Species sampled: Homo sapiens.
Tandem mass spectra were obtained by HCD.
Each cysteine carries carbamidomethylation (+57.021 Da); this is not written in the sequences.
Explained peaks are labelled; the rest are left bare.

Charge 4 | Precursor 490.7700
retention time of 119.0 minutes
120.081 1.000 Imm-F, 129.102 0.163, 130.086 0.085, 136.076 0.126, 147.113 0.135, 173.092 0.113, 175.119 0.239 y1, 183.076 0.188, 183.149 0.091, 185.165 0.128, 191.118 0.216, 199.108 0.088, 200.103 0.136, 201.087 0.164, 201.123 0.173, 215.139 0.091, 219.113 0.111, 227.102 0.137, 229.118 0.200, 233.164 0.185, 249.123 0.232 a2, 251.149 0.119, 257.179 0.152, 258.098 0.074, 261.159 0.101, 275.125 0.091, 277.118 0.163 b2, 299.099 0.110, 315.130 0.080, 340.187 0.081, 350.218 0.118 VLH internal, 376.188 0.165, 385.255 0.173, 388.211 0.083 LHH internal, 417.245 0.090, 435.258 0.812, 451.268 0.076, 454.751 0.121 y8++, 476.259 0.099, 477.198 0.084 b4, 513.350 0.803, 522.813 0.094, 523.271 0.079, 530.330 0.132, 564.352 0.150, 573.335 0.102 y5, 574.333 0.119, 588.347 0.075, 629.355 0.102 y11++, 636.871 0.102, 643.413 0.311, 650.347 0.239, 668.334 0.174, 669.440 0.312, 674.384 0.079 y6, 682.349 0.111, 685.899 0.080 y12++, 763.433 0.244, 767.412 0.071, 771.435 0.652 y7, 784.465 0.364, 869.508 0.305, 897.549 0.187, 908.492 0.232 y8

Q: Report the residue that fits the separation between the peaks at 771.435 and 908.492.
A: They sit 137.057 apart, and that matches histidine (H) (residue mass 137.059).

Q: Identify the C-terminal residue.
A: It is arginine (R).

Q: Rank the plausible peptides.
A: FEAEILVLHHPTTISPR (confidence 99%)

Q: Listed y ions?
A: y1, y5, y6, y7, y8, y11 and y12.

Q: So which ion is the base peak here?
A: m/z 120.081 is identified as Imm-F, representing the immonium ion of phenylalanine.

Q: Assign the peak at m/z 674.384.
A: At m/z 674.384: y6, corresponding to the last 6 residues (TTISPR), charge 1+.

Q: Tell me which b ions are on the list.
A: b2 and b4.